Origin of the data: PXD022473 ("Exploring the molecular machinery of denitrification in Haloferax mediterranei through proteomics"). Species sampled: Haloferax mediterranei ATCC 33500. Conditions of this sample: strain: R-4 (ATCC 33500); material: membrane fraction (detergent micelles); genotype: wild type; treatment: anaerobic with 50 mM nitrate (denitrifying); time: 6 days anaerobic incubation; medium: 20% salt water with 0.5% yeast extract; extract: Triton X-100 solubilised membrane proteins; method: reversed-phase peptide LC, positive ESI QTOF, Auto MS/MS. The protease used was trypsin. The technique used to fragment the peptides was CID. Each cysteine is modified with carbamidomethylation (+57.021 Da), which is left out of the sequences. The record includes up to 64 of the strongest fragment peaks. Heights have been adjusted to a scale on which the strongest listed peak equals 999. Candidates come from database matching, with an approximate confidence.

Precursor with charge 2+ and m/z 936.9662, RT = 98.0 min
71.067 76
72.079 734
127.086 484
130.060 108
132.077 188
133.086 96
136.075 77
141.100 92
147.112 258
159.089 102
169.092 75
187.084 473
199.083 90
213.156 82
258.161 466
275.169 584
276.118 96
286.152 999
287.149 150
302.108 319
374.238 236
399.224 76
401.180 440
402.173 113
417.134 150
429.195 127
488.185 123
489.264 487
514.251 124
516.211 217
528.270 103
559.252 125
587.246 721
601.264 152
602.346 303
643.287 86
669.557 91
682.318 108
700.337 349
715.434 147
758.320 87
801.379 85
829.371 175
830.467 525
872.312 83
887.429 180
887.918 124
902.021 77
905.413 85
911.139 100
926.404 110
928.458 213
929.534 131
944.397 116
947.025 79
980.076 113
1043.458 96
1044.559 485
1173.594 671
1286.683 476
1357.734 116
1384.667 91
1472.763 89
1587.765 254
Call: VWDDALEDVDLLDVGAK, almost certain
Modified residues: none
Formula: C83H129N19O30
Matched intensity: 70%
Bond coverage: 15 of 16
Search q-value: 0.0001
From protein: Electron transfer flavoprotein beta subunit (etfB, I3R1C0)
Residues: 84-100
Taxon: Haloferax mediterranei
Measured neutral mass: 1871.918 Da
Residues whose order the peaks leave open: G15-A16
Labelled peaks: 147.112 is y1 | 275.169 is y3 | 374.238 is y4 | 489.264 is y5 | 602.346 is y6 | 715.434 is y7 | 830.467 is y8 | 929.534 is y9 | 1044.559 is y10 | 1173.594 is y11 | 1286.683 is y12 | 1357.734 is y13 | 1472.763 is y14 | 1587.765 is y15 | 887.429 is y16++ | 286.152 is b2 | 401.180 is b3 | 516.211 is b4 | 587.246 is b5 | 700.337 is b6 | 829.371 is b7 | 944.397 is b8 | 1043.458 is b9 | 1384.667 is b12 | 682.318 is b6-H2O | 926.404 is b8-H2O | 258.161 is a2 | 559.252 is a5 | 801.379 is a7 | 928.458 is precursor-NH3++ | 429.195 is int. DALE | 72.079 is Imm-V